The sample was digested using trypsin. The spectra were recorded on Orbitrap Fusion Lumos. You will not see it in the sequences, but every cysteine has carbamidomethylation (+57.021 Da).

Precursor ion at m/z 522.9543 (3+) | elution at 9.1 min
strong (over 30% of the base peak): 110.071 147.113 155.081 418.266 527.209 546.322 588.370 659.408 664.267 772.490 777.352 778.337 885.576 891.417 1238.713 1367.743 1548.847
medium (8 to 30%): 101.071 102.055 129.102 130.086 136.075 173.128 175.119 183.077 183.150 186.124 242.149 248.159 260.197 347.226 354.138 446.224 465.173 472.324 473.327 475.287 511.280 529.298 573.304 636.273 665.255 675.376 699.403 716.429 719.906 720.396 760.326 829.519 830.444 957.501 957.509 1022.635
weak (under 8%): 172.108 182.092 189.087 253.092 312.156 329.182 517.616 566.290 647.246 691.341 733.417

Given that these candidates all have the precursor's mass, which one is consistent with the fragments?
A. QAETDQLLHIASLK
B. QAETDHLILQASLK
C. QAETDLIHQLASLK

QAETDHLILQASLK, option B. Matched fragment ions of the b and y series: 8 for A, 11 for B and 9 for C.

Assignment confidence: 99%
What each peak is: 101.071 = a1+, 102.055 = imm E, 110.071 = imm H, 129.102 = y1-H2O+, 130.086 = y1-NH3+, 147.113 = y1+, 172.108 = a2+, 182.092 = b2-H2O+, 183.077 = b2-NH3+, 242.149 = internal LQ, 253.092 = internal DH, 260.197 = y2+, 347.226 = y3+, 354.138 = internal TDH, 418.266 = y4+, 527.209 = b5-H2O+, 529.298 = y5-NH3+, 546.322 = y5+, 566.290 = b10-H2O++, 659.408 = y6+, 664.267 = b6-H2O+, 665.255 = b6-NH3+, 675.376 = y12-H2O++, 772.490 = y7+, 777.352 = b7-H2O+, 778.337 = b7-NH3+, 885.576 = y8+, 891.417 = b8-NH3+, 1022.635 = y9+, 1238.713 = y11+, 1367.743 = y12+